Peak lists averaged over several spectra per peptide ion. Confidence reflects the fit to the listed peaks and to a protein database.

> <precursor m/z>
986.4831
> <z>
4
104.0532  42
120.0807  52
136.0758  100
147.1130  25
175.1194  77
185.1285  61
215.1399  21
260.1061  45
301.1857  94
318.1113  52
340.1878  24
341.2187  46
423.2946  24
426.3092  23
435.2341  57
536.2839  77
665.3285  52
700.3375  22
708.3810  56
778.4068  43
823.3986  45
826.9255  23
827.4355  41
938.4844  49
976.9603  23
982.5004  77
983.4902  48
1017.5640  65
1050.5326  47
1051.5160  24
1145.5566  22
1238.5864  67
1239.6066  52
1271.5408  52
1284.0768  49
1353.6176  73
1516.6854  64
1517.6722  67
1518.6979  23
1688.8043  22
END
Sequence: VC[+57.0215]PIETPEGPNIGLIN[+0.9840]SLSVYAQTNEYGFLETPYR
Chance of being right: 0.45
Lower-ranked matches: VC[+57.0215]PIETPEGPN[+0.9840]IGLINSLSVYAQTNEYGFLETPYR 0.40; VC[+57.0215]PIETPEGPNIGLINSLSVYAQTN[+0.9840]EYGFLETPYR 0.05
Too few site-determining ions to place the modification firmly.
Protein's organism: Escherichia coli
Peak identities for the leading candidate:
imm F	120.0807
imm Y	136.0758
y(1)	175.1194
b(2)	260.1061
int PIE	340.1878
y(3)	435.2341
y(4)	536.2839
y(5)	665.3285
b(6)	700.3375
y(6)	778.4068
y(8)	982.5004
y(8) iso1	983.4902
y(9)	1145.5566
y(14)	1688.8043

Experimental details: The biological source of the sample is Escherichia coli. Ion dissociation was performed by HCD.